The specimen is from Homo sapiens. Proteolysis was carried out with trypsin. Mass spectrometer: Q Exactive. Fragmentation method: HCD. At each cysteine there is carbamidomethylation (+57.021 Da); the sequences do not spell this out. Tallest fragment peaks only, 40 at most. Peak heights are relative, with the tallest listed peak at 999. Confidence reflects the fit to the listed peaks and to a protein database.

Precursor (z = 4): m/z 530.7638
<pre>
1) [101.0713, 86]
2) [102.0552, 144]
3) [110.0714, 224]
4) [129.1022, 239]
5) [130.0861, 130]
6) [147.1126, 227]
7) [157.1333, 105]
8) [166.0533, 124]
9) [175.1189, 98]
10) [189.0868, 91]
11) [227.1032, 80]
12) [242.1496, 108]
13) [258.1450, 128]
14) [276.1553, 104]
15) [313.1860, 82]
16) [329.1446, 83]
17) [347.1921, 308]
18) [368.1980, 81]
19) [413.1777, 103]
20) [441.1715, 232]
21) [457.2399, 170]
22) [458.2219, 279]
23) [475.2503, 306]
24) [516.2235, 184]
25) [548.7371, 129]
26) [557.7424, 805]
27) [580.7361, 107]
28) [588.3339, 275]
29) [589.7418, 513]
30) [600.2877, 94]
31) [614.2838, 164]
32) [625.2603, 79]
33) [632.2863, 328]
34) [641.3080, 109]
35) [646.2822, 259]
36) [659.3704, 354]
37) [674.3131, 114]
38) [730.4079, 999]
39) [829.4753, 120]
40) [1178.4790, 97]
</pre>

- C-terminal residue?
  K (lysine).

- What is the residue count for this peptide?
  19 amino acid residues.

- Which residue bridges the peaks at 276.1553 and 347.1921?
  The residue mass of alanine (A) is 71.0371, which matches the gap of 71.0368.

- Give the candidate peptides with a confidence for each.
  STDHPKYSDM[+15.9949]IVAAIQAEK
Posterior probability: 99%
Lower-ranked matches: -

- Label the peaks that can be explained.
  730.4079 [y7], 589.7418 [b10^2+], 659.3704 [y6], 347.1921 [y3], 475.2503 [y4], 458.2219 [y4-NH3], 588.3339 [y5], 646.2822 [b11^2+], 129.1022 [y1-H2O], 441.1715 [b4], 147.1126 [y1], 110.0714 [imm(H)], 516.2235 [b9^2+], 457.2399 [y4-H2O], 102.0552 [imm(E)], 130.0861 [y1-NH3], 258.1450 [y2-H2O], 829.4753 [y8], 242.1496 [int(IQ)], 580.7361 [b10-H2O^2+], 276.1553 [y2], 413.1777 [a4], 1178.4790 [b10], 189.0868 [b2], 101.0713 [imm(Q)], 329.1446 [int(QAE)], 313.1860 [int(AIQ)]

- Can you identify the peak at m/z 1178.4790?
  The m/z 1178.4790 peak is b10, meaning the first 10 residues (STDHPKYSDM), charge 1+.

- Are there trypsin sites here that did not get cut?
  1 altogether: after K6.

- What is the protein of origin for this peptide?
  Histone H1.0 (H1-0, P07305), residues 22 to 40.

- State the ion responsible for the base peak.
  m/z 730.4079 = y7; the last 7 residues (AAIQAEK), charge 1+.